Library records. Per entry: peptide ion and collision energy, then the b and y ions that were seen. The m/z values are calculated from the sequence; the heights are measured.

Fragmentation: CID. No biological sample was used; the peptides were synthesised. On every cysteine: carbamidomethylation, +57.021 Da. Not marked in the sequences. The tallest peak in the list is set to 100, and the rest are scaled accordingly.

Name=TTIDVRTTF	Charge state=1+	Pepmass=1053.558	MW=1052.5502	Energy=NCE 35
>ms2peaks
"316.19","1" <b3>
"368.18","1" <y3>
"431.21","1" <b4>
"524.28","4" <y4>
"530.28","1" <b5>
"623.35","100" <y5>
"686.38","7" <b6>
"738.38","2" <y6>
"787.43","1" <b7>
"851.46","1" <y7>
"888.48","4" <b8>
"952.51","1" <y8>

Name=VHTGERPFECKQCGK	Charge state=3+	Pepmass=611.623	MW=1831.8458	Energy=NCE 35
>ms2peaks
"198.11","1" <b4++>
"204.13","1" <y2>
"237.13","24" <b2>
"246.62","1" <y4++>
"262.63","1" <b5++>
"338.18","3" <b3>
"340.68","1" <b6++>
"364.16","2" <y3>
"389.20","1" <b7++>
"390.68","2" <y6++>
"395.20","1" <b4>
"455.20","1" <y7++>
"462.74","1" <b8++>
"492.22","1" <y4>
"524.25","1" <b5>
"527.26","1" <b9++>
"528.73","1" <y8++>
"577.26","1" <y9++>
"620.32","1" <y5>
"655.31","3" <y10++>
"719.83","1" <y11++>
"735.35","5" <b12++>
"777.40","1" <b7>
"780.35","4" <y6>
"798.87","100" <y13++>
"815.37","1" <b13++>
"843.88","5" <b14++>
"909.39","1" <y7>
"924.47","1" <b8>
"1053.51","1" <b9>
"1056.46","1" <y8>
"1153.51","1" <y9>
"1341.64","1" <b11>

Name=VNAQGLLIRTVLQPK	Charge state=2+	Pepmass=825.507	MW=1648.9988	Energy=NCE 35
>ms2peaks
"244.17","11" <y2>
"285.16","2" <b3>
"372.22","3" <y3>
"413.21","1" <b4>
"421.27","1" <y7++>
"470.24","3" <b5>
"483.30","1" <b9++>
"485.31","6" <y4>
"533.82","3" <b10++>
"534.35","3" <y9++>
"583.32","4" <b6>
"583.36","4" <b11++>
"584.38","4" <y5>
"590.89","3" <y10++>
"619.40","4" <y11++>
"683.43","4" <y12++>
"685.42","5" <y6>
"696.40","5" <b7>
"703.93","3" <b13++>
"718.95","15" <y13++>
"752.45","5" <b14++>
"775.97","5" <y14++>
"809.49","8" <b8>
"841.53","13" <y7>
"954.61","14" <y8>
"965.59","7" <b9>
"1066.64","6" <b10>
"1067.69","15" <y9>
"1165.71","17" <b11>
"1180.78","4" <y10>
"1237.80","10" <y11>
"1278.79","28" <b12>
"1365.86","2" <y12>
"1406.85","100" <b13>
"1436.89","2" <y13>
"1503.90","1" <b14>
"1550.94","1" <y14>

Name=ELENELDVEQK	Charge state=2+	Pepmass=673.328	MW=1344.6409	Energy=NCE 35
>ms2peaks
"243.13","4" <b2>
"275.17","13" <y2>
"372.18","5" <b3>
"404.21","63" <y3>
"486.22","6" <b4>
"487.74","4" <y8++>
"503.28","40" <y4>
"552.26","12" <y9++>
"608.81","2" <y10++>
"615.26","17" <b5>
"618.31","100" <y5>
"728.35","11" <b6>
"731.39","88" <y6>
"843.37","11" <b7>
"860.44","22" <y7>
"942.44","21" <b8>
"974.48","33" <y8>
"1071.48","7" <b9>
"1103.52","19" <y9>
"1199.54","8" <b10>
"1216.61","1" <y10>

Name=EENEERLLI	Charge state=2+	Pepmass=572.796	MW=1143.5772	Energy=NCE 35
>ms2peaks
"245.19","11" <y2>
"259.09","3" <b2>
"322.21","1" <y5++>
"358.27","2" <y3>
"373.14","2" <b3>
"394.16","1" <b6++>
"443.75","3" <y7++>
"450.71","15" <b7++>
"502.18","3" <b4>
"507.25","100" <b8++>
"514.37","10" <y4>
"631.22","1" <b5>
"643.41","14" <y5>
"772.46","4" <y6>
"787.32","5" <b6>
"886.50","10" <y7>
"900.41","20" <b7>
"1013.49","12" <b8>
"1015.54","1" <y8>

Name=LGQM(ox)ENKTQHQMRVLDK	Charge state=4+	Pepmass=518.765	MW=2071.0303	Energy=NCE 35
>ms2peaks
"147.11","1" <y1>
"171.11","1" <b2>
"188.12","1" <y3++>
"254.48","1" <y6+++>
"262.14","1" <y2>
"297.17","1" <y7+++>
"299.17","2" <b3>
"342.86","1" <y8+++>
"375.22","1" <y3>
"381.22","1" <y6++>
"385.54","1" <y9+++>
"395.19","1" <b10+++>
"419.22","3" <y10+++>
"437.88","1" <b11+++>
"445.25","1" <y7++>
"446.21","3" <b4>
"459.72","1" <b8++>
"461.92","2" <y11+++>
"474.29","1" <y4>
"499.94","13" <y12+++>
"513.78","1" <y8++>
"523.75","1" <b9++>
"533.59","1" <b13+++>
"542.95","2" <y13+++>
"566.61","1" <b14+++>
"575.25","2" <b5>
"577.81","3" <y9++>
"592.28","22" <b10++>
"642.65","30" <b16+++>
"653.66","100" <y16+++>
"656.31","2" <b11++>
"689.29","1" <b6>
"692.38","1" <y11++>
"721.83","1" <b12++>
"749.40","1" <y12++>
"761.43","2" <y6>
"813.92","2" <y13++>
"817.39","1" <b7>
"849.41","1" <b14++>
"887.44","2" <y14++>
"889.49","1" <y7>
"918.43","1" <b8>
"963.47","1" <b16++>
"1026.55","1" <y8>
"1046.49","1" <b9>
"1154.61","1" <y9>
"1183.55","1" <b10>

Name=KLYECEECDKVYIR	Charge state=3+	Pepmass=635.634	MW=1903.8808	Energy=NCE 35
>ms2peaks
"203.13","1" <b3++>
"226.14","1" <y3++>
"242.19","2" <b2>
"267.65","1" <b4++>
"275.67","1" <y4++>
"288.20","2" <y2>
"339.72","4" <y5++>
"397.23","1" <y6++>
"405.25","1" <b3>
"412.19","1" <b6++>
"451.27","15" <y3>
"476.71","1" <b7++>
"477.25","5" <y7++>
"534.29","2" <b4>
"541.77","5" <y8++>
"550.33","16" <y4>
"556.72","1" <b8++>
"606.29","2" <y9++>
"614.24","1" <b9++>
"678.28","8" <b10++>
"678.43","8" <y5>
"686.31","12" <y10++>
"694.32","2" <b5>
"727.82","4" <b11++>
"750.83","9" <y11++>
"793.46","4" <y6>
"809.35","2" <b12++>
"823.37","8" <b6>
"832.36","100" <y12++>
"865.89","3" <b13++>
"888.90","91" <y13++>
"952.41","4" <b7>
"953.49","5" <y7>
"1082.53","2" <y8>
"1112.44","1" <b8>
"1211.57","2" <y9>
"1227.47","4" <b9>
"1355.56","1" <b10>
"1371.60","1" <y10>
"1454.63","1" <b11>
"1500.65","1" <y11>
"1663.71","1" <y12>

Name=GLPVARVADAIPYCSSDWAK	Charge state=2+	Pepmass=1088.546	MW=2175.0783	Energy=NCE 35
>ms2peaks
"367.23","1" <b4>
"404.23","11" <y3>
"438.27","1" <b5>
"519.26","2" <y4>
"532.32","1" <b11++>
"594.37","5" <b6>
"606.29","4" <y5>
"613.78","1" <y10++>
"649.30","1" <y11++>
"662.37","10" <b13++>
"693.32","7" <y6>
"693.44","7" <b7>
"742.33","2" <y13++>
"742.39","2" <b14++>
"764.48","7" <b8>
"785.91","1" <b15++>
"829.42","2" <b16++>
"853.35","7" <y7>
"869.91","1" <y15++>
"879.50","69" <b9>
"905.43","3" <y16++>
"950.54","19" <b10>
"954.97","2" <y17++>
"979.98","2" <b18++>
"1003.49","16" <y18++>
"1015.49","6" <b19++>
"1016.41","3" <y8>
"1060.04","6" <y19++>
"1063.63","100" <b11>
"1113.47","93" <y9>
"1160.68","3" <b12>
"1226.55","6" <y10>
"1297.59","55" <y11>
"1323.74","7" <b13>
"1412.62","6" <y12>
"1483.65","7" <y13>
"1483.77","7" <b14>
"1570.80","3" <b15>
"1582.72","3" <y14>
"1657.84","2" <b16>
"1738.82","1" <y15>
"1772.86","18" <b17>
"1809.86","1" <y16>
"1908.93","1" <y17>
"1958.94","3" <b18>

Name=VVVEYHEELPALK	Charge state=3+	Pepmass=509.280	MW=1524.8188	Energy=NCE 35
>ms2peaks
"147.11","1" <y1>
"166.12","1" <y3++>
"199.14","95" <b2>
"260.20","1" <y2>
"271.19","1" <y5++>
"298.21","9" <b3>
"331.23","1" <y3>
"364.19","1" <b6++>
"400.23","2" <y7++>
"427.26","8" <b4>
"428.29","9" <y4>
"428.71","9" <b7++>
"468.76","3" <y8++>
"493.23","2" <b8++>
"541.37","3" <y5>
"549.78","1" <b9++>
"550.29","39" <y9++>
"590.32","1" <b5>
"598.30","1" <b10++>
"614.81","54" <y10++>
"633.82","2" <b11++>
"670.41","4" <y6>
"690.36","4" <b12++>
"713.88","100" <y12++>
"727.38","1" <b6>
"799.46","5" <y7>
"936.51","1" <y8>
"985.46","1" <b8>
"1098.55","1" <b9>
"1099.58","1" <y9>
"1266.64","1" <b11>

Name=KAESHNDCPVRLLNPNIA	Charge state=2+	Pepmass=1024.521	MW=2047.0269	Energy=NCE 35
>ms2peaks
"317.18","1" <y3>
"329.18","1" <b3>
"414.23","11" <y4>
"416.21","1" <b4>
"505.31","1" <y9++>
"520.22","1" <b9++>
"528.28","4" <y5>
"553.27","4" <b5>
"641.36","1" <y6>
"647.80","1" <b11++>
"667.32","3" <b6>
"691.37","1" <y12++>
"704.34","2" <b12++>
"748.39","1" <y13++>
"754.45","4" <y7>
"760.89","6" <b13++>
"782.34","39" <b7>
"816.92","2" <y14++>
"817.91","40" <b14++>
"860.43","3" <y15++>
"866.43","7" <b15++>
"910.55","11" <y8>
"923.45","20" <b16++>
"924.95","5" <y16++>
"942.37","7" <b8>
"960.47","11" <y17++>
"980.00","100" <b17++>
"1009.62","1" <y9>
"1039.43","1" <b9>
"1106.67","15" <y10>
"1138.49","7" <b10>
"1266.70","52" <y11>
"1294.60","5" <b11>
"1381.73","7" <y12>
"1407.68","5" <b12>
"1495.77","9" <y13>
"1520.76","21" <b13>
"1632.83","3" <y14>
"1634.81","32" <b14>
"1719.86","5" <y15>
"1731.86","1" <b15>
"1845.90","1" <b16>
"1848.90","1" <y16>
"1919.94","1" <y17>

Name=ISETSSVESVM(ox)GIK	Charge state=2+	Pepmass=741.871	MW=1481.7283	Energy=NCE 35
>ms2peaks
"201.12","1" <b2>
"260.20","1" <y2>
"317.22","10" <y3>
"330.17","2" <b3>
"390.20","1" <y7++>
"431.21","9" <b4>
"464.25","18" <y4>
"483.25","1" <y9++>
"518.25","4" <b5>
"526.77","1" <y10++>
"563.32","13" <y5>
"577.29","2" <y11++>
"605.28","4" <b6>
"641.81","9" <y12++>
"650.35","58" <y6>
"685.33","8" <y13++>
"704.35","13" <b7>
"779.40","100" <y7>
"833.39","11" <b8>
"878.47","36" <y8>
"920.42","2" <b9>
"965.50","47" <y9>
"1019.49","3" <b10>
"1052.53","40" <y10>
"1153.58","21" <y11>
"1166.52","7" <b11>
"1223.55","2" <b12>
"1282.62","6" <y12>
"1336.63","21" <b13>
"1369.65","2" <y13>

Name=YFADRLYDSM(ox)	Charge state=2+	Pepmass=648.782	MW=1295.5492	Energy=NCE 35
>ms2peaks
"253.09","24" <y2>
"311.14","28" <b2>
"327.16","1" <b5++>
"368.11","25" <y3>
"382.18","6" <b3>
"383.70","1" <b6++>
"465.23","1" <b7++>
"493.72","3" <y8++>
"497.20","5" <b4>
"522.74","1" <b8++>
"531.18","23" <y4>
"566.26","3" <b9++>
"567.25","7" <y9++>
"653.30","13" <b5>
"766.39","46" <b6>
"800.36","11" <y6>
"915.39","20" <y7>
"929.45","100" <b7>
"986.42","98" <y8>
"1044.48","54" <b8>
"1131.51","31" <b9>
"1133.49","5" <y9>

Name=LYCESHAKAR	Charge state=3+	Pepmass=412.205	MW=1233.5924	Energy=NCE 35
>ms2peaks
"175.12","1" <y1>
"223.15","1" <y4++>
"246.16","1" <y2>
"277.15","12" <b2>
"291.68","1" <y5++>
"335.19","6" <y6++>
"399.71","7" <y7++>
"431.18","1" <b7++>
"437.19","2" <b3>
"445.29","1" <y4>
"479.73","100" <y8++>
"495.23","2" <b8++>
"530.75","1" <b9++>
"561.26","35" <y9++>
"566.23","2" <b4>
"582.35","1" <y5>
"653.26","1" <b5>
"669.38","1" <y6>
"790.32","1" <b6>
"798.42","1" <y7>

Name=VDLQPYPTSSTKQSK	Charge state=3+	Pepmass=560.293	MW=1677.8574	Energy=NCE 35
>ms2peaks
"215.10","2" <b2>
"234.14","1" <y2>
"296.18","1" <y5++>
"328.19","4" <b3>
"362.20","1" <y3>
"383.21","1" <y7++>
"433.73","1" <y8++>
"456.25","9" <b4>
"482.26","2" <y9++>
"553.30","1" <b5>
"563.79","1" <y10++>
"591.35","1" <y5>
"612.32","100" <y11++>
"659.34","1" <b12++>
"676.35","10" <y12++>
"678.38","1" <y6>
"716.36","1" <b6>
"732.89","18" <y13++>
"765.41","1" <y7>
"790.40","7" <y14++>
"813.41","1" <b7>
"866.46","1" <y8>
"914.46","1" <b8>
"963.51","1" <y9>
"1126.57","1" <y10>
"1189.57","1" <b11>
"1223.63","1" <y11>
"1317.67","1" <b12>